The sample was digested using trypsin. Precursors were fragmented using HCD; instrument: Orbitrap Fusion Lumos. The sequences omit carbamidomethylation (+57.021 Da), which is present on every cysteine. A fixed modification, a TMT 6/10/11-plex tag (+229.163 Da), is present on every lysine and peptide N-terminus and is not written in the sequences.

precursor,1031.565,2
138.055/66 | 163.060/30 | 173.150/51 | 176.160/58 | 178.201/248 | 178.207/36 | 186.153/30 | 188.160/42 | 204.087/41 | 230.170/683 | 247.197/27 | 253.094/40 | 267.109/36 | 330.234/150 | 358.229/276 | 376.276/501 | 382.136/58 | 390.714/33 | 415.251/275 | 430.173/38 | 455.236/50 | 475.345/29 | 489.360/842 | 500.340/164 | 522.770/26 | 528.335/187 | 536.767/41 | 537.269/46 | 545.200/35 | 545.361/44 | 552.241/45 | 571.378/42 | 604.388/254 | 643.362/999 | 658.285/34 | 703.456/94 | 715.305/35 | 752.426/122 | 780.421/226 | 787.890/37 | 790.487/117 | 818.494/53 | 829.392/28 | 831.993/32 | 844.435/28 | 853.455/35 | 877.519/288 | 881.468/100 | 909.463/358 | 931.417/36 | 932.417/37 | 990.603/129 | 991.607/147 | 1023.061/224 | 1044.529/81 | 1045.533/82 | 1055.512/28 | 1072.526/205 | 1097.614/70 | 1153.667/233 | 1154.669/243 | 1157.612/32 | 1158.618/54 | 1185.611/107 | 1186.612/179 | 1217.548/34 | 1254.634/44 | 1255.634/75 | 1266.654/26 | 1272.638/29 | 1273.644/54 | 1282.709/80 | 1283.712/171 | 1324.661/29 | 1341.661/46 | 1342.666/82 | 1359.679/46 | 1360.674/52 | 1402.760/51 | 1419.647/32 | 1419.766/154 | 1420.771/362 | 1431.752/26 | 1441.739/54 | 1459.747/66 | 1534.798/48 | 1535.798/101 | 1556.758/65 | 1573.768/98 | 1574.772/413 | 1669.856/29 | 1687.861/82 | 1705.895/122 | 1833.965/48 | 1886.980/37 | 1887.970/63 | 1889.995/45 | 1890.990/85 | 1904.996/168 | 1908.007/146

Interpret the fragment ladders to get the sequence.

Precursor neutral mass is 2061.115 Da (m/z 1031.565, charge state 2+).

From a start of water plus a proton (19.018), the y ions read from the C-terminal end:
y1 376.276: +357.258 = K(+229.16)
y2 489.360: +113.084 = L/I
y3 604.388: +115.028 = D
y4 703.456: +99.068 = V
y5 790.487: +87.031 = S
y6 877.519: +87.032 = S
y7 990.603: +113.084 = L/I
y8 1153.667: +163.064 = Y
y9 1282.709: +129.042 = E
y10 1419.766: +137.057 = H
y11 1534.798: +115.032 = D
Subtract the last y ion from the whole peptide (MH+): 527.32 = an unread stretch

b series, reading in from the N-terminus, initial value a proton (1.007):
b1 358.229: +357.222 = Q with the terminal +229.16
b2 415.251: +57.022 = G
b3 528.335: +113.084 = L/I
b4 643.362: +115.027 = D
b5 780.421: +137.059 = H
b6 909.463: +129.042 = E
b7 1072.526: +163.063 = Y
b8 1185.611: +113.085 = L/I
b9 1272.638: +87.027 = S
b10 1359.679: +87.041 = S
b12 1573.768: +214.089 = possibly D + V
From the final b ion to the full peptide (MH+, water subtracted): 470.34 = possibly K(+229.16) + L/I

The match is QGIDHEYLSSVDLK (calculated mass 2061.115 Da). Caveat: nothing in these steps tells L from I.

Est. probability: 99%
Assigned peaks: 376.276 -> y1 | 489.360 -> y2 | 604.388 -> y3 | 703.456 -> y4 | 790.487 -> y5 | 877.519 -> y6 | 990.603 -> y7 | 1153.667 -> y8 | 1282.709 -> y9 | 1419.766 -> y10 | 1534.798 -> y11 | 358.229 -> b1 | 415.251 -> b2 | 528.335 -> b3 | 643.362 -> b4 | 780.421 -> b5 | 909.463 -> b6 | 1072.526 -> b7 | 536.767 -> b7(2+) | 1185.611 -> b8 | 1272.638 -> b9 | 1359.679 -> b10 | 1573.768 -> b12 | 1687.861 -> y13-NH3 | 844.435 -> y13-NH3(2+) | 1254.634 -> b9-H2O | 1341.661 -> b10-H2O | 330.234 -> a1 | 500.340 -> a3 | 752.426 -> a5 | 881.468 -> a6 | 1044.529 -> a7 | 1157.612 -> a8 | 1023.061 -> precursor-NH3(2+) | 253.094 -> internal DH | 267.109 -> internal HE | 382.136 -> internal DHE | 430.173 -> internal HEY | 545.200 -> internal DHEY | 230.170 -> intact tag | 537.269 -> b7(2+) iso1 | 991.607 -> y7 iso1 | 1045.533 -> a7 iso1 | 1154.669 -> y8 iso1 | 1360.674 -> b10 iso1